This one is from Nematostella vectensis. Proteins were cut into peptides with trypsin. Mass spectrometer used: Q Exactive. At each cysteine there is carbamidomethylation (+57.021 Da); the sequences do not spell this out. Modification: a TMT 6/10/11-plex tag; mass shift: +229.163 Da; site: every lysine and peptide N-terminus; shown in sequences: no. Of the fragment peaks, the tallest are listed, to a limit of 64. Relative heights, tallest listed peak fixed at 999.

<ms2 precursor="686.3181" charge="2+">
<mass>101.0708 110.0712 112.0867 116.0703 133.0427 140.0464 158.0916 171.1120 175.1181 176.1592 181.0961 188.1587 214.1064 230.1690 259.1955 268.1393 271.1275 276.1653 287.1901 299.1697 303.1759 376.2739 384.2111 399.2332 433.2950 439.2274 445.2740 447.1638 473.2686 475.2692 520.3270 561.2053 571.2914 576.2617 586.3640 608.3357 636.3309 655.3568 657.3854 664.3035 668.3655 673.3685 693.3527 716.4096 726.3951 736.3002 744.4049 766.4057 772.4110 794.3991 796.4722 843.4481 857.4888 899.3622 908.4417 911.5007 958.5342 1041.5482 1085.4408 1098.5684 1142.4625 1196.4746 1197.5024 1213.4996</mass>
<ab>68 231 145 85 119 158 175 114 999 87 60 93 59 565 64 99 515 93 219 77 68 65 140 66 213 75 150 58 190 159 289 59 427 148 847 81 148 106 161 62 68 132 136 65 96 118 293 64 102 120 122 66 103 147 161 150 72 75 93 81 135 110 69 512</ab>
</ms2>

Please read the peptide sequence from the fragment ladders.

The 2+ precursor at m/z 686.3181 corresponds to a neutral mass of 1370.622 Da.

y series, C-terminal end first, starting from the mass of water plus a proton (19.018):
y1 175.1181: +156.1003 = R
y? 736.3002: +561.1821 = a stretch of undetermined residues
y? 899.3622: +163.0620 = Y
y? 1085.4408: +186.0786 = W
The whole peptide (MH+) lies 286.19 above the last y ion, matching G with the terminal +229.16

From a start of one proton (1.007), the b ions read from the N-terminal end:
b1 287.1901: +286.1828 = G with the terminal +229.16
b2 473.2686: +186.0785 = W
b3 636.3309: +163.0623 = Y
b4 693.3527: +57.0218 = G
b5 794.3991: +101.0464 = T
b6 908.4417: +114.0426 = N
b8 1197.5024: +289.0607 = a gap (could be C(+57.02) + E, in either order)
Delta (MH+ - H2O - last b): 156.12 = R

Together the steps give GWYGTN[gap 289.0607]R, with each open stretch written as its mass.

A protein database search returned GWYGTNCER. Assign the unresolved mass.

289.0607: C(cam)E, 289.073 by calculation
Calculated mass 1370.624 Da; observed 1370.622 Da.

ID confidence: secure, 99%
Peak annotations: {"112.0867": "R-NH3 immonium", "133.0427": "C(cam) immonium", "158.0916": "y1-NH3", "175.1181": "y1", "230.1690": "intact tag", "259.1955": "a1", "287.1901": "b1", "445.2740": "a2", "447.1638": "y3-NH3", "473.2686": "b2", "561.2053": "y4-NH3", "608.3357": "a3", "636.3309": "b3", "693.3527": "b4", "736.3002": "y6", "766.4057": "a5", "794.3991": "b5", "899.3622": "y7", "908.4417": "b6", "1085.4408": "y8", "1197.5024": "b8"}